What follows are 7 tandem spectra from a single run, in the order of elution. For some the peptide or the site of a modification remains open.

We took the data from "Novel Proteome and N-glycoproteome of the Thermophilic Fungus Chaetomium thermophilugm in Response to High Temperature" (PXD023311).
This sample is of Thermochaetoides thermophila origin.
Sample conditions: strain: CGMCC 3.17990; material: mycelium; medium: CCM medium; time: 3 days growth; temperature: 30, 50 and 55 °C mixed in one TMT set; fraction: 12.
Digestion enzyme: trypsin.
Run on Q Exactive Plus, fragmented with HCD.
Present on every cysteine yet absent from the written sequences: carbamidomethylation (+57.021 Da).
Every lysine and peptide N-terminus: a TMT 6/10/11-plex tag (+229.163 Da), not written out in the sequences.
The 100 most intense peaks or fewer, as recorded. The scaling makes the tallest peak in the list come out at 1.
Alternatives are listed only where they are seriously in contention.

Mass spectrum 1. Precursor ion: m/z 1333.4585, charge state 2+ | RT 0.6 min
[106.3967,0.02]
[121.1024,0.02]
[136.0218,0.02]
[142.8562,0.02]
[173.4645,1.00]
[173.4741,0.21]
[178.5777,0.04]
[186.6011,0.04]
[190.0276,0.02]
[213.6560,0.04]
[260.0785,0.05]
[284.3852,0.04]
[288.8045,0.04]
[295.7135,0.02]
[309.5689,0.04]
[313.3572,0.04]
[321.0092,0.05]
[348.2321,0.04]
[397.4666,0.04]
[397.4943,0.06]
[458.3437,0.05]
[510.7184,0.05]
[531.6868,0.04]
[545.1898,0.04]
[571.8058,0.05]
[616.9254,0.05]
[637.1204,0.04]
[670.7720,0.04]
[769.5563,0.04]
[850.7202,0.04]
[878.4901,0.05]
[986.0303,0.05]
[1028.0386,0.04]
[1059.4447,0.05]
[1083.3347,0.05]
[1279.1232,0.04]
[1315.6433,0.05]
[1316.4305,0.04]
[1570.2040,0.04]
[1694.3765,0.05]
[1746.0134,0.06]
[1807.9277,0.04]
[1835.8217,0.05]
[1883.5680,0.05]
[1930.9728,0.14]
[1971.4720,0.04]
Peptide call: none found

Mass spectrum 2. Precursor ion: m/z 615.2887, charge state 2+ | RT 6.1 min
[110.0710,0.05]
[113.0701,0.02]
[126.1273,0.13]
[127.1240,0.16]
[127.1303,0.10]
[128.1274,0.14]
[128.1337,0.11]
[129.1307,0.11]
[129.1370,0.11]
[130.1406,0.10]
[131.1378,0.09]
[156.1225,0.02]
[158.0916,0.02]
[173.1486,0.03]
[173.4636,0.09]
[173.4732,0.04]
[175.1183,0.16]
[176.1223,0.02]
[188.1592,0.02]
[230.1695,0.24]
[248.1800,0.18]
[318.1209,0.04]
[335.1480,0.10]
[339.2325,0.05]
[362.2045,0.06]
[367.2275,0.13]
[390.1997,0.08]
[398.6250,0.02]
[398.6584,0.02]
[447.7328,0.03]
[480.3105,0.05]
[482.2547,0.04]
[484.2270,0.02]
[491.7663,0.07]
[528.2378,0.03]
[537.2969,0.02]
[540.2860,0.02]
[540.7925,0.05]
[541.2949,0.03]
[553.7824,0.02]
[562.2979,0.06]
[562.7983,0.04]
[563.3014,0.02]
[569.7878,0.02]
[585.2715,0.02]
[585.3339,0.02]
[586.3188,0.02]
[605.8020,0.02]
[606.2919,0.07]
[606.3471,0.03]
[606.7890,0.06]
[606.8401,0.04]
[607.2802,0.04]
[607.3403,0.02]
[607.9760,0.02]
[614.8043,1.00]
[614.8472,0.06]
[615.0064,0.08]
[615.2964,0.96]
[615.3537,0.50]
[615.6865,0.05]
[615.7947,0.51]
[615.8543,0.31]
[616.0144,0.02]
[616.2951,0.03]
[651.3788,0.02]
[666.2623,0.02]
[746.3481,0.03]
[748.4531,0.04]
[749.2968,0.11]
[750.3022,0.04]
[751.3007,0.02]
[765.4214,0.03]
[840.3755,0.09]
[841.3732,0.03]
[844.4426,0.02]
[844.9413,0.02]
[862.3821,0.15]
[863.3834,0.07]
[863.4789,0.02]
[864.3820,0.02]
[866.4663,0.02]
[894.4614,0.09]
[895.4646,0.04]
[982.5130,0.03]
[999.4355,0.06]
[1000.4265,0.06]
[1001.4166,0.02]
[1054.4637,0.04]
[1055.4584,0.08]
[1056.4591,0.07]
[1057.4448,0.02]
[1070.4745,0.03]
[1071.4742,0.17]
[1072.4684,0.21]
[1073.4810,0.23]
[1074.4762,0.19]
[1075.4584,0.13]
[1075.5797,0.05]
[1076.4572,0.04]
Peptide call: none found
A peptide near this m/z would explain some peaks: HIGNNECR, 2+, precursor 614.81. Ions: 175.1183 = y_1, 335.1480 = y_2, 480.3105 = b_2, 651.3788 = b_4, 749.2968 = y_6, 765.4214 = b_5, 862.3821 = y_7, 894.4614 = b_6

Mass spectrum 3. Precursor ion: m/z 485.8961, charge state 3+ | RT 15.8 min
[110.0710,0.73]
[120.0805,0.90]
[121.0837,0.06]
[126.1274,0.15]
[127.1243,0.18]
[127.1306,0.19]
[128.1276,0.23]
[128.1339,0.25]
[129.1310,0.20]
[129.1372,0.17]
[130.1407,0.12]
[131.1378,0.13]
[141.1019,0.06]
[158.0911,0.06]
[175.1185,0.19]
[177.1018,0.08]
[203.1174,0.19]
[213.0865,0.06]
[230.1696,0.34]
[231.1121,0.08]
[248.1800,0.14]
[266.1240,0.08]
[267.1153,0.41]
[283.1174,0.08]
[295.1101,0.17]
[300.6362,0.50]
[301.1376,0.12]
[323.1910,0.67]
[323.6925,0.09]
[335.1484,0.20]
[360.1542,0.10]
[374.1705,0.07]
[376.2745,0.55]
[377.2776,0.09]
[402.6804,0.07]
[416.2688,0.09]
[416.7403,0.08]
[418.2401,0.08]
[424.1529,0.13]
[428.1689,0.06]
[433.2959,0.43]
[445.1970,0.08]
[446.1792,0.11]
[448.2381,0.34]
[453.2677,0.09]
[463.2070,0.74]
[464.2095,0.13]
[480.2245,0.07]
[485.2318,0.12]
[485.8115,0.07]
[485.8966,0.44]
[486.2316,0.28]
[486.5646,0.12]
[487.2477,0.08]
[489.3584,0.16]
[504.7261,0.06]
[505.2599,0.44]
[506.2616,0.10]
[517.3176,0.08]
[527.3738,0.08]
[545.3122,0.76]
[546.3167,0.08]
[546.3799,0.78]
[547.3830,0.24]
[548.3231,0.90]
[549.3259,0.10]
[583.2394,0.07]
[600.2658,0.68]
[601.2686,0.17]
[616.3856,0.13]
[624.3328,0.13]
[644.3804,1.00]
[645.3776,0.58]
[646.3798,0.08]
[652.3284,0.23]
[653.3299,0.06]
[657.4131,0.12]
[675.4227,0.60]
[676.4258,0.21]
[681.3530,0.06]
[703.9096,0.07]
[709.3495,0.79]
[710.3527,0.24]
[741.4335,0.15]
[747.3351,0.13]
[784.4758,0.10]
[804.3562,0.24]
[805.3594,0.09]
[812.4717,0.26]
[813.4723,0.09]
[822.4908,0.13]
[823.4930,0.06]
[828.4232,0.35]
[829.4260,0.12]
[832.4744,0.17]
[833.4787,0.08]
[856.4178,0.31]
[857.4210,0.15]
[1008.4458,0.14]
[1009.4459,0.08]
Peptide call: unidentified

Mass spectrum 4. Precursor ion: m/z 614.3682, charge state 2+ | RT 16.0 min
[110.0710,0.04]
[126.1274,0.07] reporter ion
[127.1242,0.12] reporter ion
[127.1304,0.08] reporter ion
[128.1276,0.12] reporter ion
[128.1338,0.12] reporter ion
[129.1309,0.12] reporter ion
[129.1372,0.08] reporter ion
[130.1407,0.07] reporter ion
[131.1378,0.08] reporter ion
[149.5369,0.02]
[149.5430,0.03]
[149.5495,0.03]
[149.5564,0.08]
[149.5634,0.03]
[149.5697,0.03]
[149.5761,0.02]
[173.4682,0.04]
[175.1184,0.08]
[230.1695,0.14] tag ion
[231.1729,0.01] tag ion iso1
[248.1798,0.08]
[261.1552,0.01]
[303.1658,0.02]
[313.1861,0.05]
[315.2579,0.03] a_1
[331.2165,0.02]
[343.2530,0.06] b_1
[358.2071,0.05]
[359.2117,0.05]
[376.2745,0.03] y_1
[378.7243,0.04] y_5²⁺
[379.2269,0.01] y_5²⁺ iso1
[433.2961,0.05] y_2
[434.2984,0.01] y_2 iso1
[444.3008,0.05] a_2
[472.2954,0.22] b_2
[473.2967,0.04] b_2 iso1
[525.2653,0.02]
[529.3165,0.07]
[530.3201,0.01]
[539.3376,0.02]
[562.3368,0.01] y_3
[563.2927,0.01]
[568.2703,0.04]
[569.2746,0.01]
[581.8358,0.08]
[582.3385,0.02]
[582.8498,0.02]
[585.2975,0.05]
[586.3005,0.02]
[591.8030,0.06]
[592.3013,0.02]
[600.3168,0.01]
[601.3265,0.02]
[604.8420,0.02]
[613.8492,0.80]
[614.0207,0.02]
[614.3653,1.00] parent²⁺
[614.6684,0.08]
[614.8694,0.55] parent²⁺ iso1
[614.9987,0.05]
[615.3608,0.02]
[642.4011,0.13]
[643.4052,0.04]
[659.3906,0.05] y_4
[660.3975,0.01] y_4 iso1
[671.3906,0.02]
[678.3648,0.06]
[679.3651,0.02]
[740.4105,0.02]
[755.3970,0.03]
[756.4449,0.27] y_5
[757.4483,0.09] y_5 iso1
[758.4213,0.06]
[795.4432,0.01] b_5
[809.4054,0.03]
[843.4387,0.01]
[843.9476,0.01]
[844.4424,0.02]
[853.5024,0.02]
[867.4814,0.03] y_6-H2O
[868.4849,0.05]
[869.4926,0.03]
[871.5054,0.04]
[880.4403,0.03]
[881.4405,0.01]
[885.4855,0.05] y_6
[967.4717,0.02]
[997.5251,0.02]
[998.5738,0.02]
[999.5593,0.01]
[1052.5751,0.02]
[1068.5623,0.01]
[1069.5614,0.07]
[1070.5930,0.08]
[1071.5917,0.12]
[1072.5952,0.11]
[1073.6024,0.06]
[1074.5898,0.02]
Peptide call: LEPPEGK
Assignment confidence: 95%
Error: -4.7 ppm
Apparently also in the isolation window: ELGIPPSER, 2+, precursor 613.85. Ions: 175.1184 = y_1, 529.3165 = b_3, 585.2975 = y_5, 642.4011 = b_4, 755.3970 = y_7, 868.4849 = y_8, 1052.5751 = b_8

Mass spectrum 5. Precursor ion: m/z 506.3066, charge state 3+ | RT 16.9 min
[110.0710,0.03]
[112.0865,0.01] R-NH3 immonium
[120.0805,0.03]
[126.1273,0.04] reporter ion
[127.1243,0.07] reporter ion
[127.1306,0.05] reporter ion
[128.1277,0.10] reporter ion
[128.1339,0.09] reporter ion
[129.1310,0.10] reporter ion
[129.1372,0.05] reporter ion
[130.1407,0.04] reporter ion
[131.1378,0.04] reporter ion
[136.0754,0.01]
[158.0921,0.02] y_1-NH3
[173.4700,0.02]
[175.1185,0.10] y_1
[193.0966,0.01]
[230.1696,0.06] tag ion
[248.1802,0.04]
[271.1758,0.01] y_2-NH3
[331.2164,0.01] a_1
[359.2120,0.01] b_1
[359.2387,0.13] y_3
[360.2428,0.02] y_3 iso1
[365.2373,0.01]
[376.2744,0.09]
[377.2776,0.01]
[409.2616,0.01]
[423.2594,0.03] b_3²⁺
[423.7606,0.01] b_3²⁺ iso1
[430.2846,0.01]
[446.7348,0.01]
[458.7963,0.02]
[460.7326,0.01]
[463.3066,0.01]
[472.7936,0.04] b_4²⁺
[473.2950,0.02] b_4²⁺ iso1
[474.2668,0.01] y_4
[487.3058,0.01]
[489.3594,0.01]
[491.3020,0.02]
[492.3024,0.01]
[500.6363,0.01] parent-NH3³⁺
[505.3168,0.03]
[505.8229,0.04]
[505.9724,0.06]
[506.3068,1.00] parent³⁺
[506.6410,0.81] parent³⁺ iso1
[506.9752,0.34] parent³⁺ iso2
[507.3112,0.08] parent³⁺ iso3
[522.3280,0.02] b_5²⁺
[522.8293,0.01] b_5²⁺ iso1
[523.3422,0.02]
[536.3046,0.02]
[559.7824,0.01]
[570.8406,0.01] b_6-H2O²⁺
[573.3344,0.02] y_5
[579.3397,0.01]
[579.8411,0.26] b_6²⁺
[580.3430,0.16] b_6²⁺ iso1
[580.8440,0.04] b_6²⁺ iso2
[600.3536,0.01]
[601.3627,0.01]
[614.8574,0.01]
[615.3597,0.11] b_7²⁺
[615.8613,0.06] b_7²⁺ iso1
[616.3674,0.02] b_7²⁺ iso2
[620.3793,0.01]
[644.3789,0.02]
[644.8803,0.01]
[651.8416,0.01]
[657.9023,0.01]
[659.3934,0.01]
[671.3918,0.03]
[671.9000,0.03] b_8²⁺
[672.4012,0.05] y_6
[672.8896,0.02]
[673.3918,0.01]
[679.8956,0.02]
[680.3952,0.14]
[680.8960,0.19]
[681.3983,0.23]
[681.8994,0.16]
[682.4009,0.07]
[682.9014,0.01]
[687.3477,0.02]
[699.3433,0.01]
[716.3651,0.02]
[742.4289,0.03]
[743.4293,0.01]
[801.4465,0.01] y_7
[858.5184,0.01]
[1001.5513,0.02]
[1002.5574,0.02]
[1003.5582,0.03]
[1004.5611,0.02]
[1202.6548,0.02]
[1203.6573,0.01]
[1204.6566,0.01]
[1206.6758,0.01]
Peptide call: EKEVVDALR
Assignment confidence: 98%
Error: -3.1 ppm

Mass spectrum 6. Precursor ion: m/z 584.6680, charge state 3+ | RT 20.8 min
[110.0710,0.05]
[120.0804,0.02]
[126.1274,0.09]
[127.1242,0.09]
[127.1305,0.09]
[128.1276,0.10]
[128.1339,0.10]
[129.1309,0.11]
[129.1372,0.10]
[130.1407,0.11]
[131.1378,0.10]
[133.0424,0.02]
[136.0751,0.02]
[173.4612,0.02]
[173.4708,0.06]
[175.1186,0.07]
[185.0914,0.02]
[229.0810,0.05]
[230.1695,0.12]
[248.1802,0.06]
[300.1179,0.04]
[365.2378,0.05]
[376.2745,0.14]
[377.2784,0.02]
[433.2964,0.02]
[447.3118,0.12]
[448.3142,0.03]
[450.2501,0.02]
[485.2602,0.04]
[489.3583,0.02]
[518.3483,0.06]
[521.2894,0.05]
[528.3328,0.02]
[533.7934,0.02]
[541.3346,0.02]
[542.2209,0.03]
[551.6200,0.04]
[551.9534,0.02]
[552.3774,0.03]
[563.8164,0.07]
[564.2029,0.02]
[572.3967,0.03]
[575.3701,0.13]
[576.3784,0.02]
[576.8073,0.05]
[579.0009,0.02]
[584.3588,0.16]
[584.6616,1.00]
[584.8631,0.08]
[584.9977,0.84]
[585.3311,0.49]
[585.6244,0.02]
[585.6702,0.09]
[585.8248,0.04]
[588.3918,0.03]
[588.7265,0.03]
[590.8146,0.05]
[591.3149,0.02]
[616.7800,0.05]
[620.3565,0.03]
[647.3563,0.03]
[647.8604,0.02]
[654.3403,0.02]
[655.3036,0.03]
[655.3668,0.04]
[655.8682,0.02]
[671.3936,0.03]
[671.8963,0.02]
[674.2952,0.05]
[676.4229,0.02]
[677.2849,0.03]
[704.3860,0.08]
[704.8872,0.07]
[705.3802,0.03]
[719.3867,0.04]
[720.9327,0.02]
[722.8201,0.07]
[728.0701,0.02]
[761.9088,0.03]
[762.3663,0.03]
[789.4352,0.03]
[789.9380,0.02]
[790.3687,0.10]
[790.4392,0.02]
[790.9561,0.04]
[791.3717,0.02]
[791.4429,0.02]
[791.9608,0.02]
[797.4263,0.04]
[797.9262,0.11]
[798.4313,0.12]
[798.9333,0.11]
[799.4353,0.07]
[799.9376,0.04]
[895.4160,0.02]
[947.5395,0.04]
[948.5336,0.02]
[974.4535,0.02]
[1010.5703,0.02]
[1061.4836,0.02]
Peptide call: none found

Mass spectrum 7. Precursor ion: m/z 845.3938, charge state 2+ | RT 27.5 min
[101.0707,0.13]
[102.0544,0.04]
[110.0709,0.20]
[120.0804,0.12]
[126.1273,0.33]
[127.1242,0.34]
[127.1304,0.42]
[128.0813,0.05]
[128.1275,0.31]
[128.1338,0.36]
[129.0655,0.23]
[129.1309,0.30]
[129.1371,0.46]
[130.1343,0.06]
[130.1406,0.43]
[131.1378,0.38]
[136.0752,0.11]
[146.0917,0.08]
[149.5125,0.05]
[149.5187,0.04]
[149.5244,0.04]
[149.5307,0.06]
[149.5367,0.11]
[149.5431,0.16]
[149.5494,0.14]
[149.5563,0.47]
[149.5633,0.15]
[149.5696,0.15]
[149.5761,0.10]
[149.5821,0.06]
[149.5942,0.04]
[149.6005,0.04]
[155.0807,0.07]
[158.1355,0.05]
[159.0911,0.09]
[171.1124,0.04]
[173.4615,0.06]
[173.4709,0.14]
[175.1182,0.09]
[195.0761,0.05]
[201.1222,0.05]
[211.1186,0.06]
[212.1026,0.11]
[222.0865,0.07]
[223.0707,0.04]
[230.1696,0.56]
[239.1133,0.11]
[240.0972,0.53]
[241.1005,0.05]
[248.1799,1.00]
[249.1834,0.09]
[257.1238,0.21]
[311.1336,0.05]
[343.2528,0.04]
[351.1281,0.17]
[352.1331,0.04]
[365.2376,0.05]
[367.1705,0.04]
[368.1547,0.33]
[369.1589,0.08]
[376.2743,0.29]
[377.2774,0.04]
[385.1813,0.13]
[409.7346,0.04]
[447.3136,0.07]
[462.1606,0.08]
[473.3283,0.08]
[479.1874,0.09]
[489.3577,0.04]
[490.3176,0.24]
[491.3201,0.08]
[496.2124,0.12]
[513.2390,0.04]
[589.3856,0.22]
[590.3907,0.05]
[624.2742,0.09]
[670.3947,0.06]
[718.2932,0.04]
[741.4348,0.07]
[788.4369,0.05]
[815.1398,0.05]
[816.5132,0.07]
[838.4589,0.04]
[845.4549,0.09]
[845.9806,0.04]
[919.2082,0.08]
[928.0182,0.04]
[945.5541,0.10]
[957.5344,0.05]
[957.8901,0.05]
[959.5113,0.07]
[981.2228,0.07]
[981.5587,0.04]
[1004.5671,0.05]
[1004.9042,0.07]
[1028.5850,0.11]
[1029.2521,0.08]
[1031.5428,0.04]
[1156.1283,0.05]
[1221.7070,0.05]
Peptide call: unassigned